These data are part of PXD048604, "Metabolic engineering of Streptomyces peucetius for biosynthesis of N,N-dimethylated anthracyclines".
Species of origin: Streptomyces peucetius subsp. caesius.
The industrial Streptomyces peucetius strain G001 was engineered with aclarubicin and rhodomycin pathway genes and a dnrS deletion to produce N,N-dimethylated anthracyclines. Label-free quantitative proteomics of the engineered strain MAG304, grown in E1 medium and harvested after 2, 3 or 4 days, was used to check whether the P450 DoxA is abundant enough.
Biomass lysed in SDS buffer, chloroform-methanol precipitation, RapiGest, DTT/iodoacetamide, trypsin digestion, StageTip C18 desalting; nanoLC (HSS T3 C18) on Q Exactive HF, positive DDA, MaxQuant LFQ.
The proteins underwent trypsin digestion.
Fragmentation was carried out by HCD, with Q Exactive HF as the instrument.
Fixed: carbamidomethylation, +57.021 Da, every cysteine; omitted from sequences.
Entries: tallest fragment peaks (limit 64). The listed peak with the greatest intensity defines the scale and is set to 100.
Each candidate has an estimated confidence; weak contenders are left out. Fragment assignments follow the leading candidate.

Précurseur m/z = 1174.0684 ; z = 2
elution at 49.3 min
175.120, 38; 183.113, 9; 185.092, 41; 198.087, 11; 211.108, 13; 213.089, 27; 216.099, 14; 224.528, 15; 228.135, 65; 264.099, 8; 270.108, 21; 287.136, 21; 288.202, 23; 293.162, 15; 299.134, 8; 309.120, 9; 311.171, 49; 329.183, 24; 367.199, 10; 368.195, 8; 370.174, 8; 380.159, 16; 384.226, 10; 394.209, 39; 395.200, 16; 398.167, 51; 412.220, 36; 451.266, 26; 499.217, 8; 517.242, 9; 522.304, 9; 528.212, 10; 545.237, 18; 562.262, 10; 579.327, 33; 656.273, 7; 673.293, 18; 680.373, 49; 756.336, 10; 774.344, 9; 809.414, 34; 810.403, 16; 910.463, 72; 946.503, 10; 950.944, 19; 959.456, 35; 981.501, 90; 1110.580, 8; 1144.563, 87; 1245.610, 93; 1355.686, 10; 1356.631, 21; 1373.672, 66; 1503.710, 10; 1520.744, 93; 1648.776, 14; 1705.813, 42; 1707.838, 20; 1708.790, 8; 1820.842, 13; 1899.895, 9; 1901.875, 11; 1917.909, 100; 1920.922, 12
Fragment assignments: {"y1": 175.120, "y2": 288.202, "y3": 451.266, "y4": 522.304, "y5": 579.327, "y6": 680.373, "y7": 809.414, "y8": 910.463, "y9": 981.501, "y10": 1144.563, "y11": 1245.610, "y12": 1373.672, "y13": 1520.744, "y14": 1648.776, "y15": 1705.813, "y16": 1820.842, "y17": 1917.909, "y17^2": 959.456, "b2": 228.135, "b3": 329.183, "y12-17": 1356.631, "y13-17": 1503.710, "y17-18": 1899.895, "y17-17^2": 950.944, "b2-17": 211.108, "b3-18": 311.171, "b4-18": 412.220, "PD-28 internal": 185.092, "NT-18 internal": 198.087, "PD internal": 213.089, "NT internal": 216.099, "PDG internal": 270.108, "PDGQ internal": 398.167, "PDGQF internal": 545.237, "PDGQFQ internal": 673.293}
Ranking:
#1 LNTTPDGQFQTYATETGAYIR (very strong)
Elemental formula: C103H155N27O36
Monoisotopic mass: 2346.1128 Da
Matched intensity: 80%
Bonds covered: 19 of 20
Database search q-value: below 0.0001
Protein: Pyruvate dehydrogenase E1 component (aceE, A0ABY6I4J5)
Precursor neutral mass: 2346.122 Da